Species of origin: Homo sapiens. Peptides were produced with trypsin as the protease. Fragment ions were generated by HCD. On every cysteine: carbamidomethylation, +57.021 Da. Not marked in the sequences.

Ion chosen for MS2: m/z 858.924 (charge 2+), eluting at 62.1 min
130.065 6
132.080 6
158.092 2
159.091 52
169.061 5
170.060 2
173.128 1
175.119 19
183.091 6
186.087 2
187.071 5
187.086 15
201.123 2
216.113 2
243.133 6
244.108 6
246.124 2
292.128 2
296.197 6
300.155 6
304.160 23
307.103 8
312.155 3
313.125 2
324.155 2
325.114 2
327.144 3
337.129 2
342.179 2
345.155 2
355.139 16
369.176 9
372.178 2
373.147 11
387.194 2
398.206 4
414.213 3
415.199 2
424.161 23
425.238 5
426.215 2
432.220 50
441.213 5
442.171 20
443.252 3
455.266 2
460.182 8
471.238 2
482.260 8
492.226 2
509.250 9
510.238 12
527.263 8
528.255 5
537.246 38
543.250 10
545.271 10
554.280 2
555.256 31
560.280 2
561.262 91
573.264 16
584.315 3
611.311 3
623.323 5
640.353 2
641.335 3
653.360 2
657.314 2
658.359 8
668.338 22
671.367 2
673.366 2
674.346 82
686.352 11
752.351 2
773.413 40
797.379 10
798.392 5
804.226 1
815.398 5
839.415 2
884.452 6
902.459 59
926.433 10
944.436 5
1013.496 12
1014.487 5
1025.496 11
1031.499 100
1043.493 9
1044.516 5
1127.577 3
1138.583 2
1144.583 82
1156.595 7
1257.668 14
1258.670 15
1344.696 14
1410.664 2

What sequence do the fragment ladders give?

At charge 2+, a precursor m/z of 858.924 gives a neutral mass of 1715.833 Da.

y series, C-terminal end first, starting from the mass of water plus a proton (19.018):
y1 175.119: +156.101 = R
y2 304.160: +129.041 = perhaps E
y3 432.220: +128.060 = Q
y4 561.262: +129.042 = E
y5 674.346: +113.084 = L/I
y6 773.413: +99.067 = V
y7 902.459: +129.046 = E
y8 1031.499: +129.040 = E
y9 1144.583: +113.084 = L/I
y10 1257.668: +113.085 = L/I
y11 1344.696: +87.028 = S
Delta mass, final y ion to intact peptide (MH+): 372.14 = perhaps W + W

Series: b; read from: N-terminus; start: a proton (1.007):
b ion 187.071: +186.064 = a gap that could be W, or A + D, or E + G
b ion 373.147: +186.076 = W
b ion 460.182: +87.035 = S
b ion 573.264: +113.082 = L/I
b ion 686.352: +113.088 = L/I
b ion 815.398: +129.046 = E
b ion 944.436: +129.038 = E
b ion 1043.493: +99.057 = V
b ion 1156.595: +113.102 = L/I

These steps get as far as (186.064 Da)WSLLEEVLEQ(129.041 Da)R, leaving the gaps open. Mass does not tell L from I, so L stands for either.

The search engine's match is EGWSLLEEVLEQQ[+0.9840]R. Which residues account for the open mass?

- EG: calculated 186.064, observed 186.064
- Q[+0.9840]: calculated 129.043, observed 129.041
Whole peptide: calculated 1715.837 Da, measured 1715.833.

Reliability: near certain
Labelled peaks:
158.092: y1-NH3
159.091: immonium W
169.061: b2-H2O
173.128: int(SL-CO)
175.119: y1
187.071: b2
201.123: int(SL)
216.113: int(GW-CO)
243.133: int(LE)
244.108: int(GW)
304.160: y2
345.155: a3
355.139: b3-H2O
372.178: int(LEE)
373.147: b3
432.220: y3
442.171: b4-H2O
443.252: int(SLLE)
460.182: b4
543.250: y4-H2O
545.271: a5
555.256: b5-H2O
561.262: y4
573.264: b5
657.314: y5-NH3
658.359: a6
668.338: b6-H2O
674.346: y5
686.352: b6
773.413: y6
797.379: b7-H2O
815.398: b7
884.452: y7-H2O
902.459: y7
926.433: b8-H2O
944.436: b8
1013.496: y8-H2O
1025.496: b9-H2O
1031.499: y8
1043.493: b9
1138.583: b10-H2O
1144.583: y9
1156.595: b10
1257.668: y10
1258.670: y10 iso1
1344.696: y11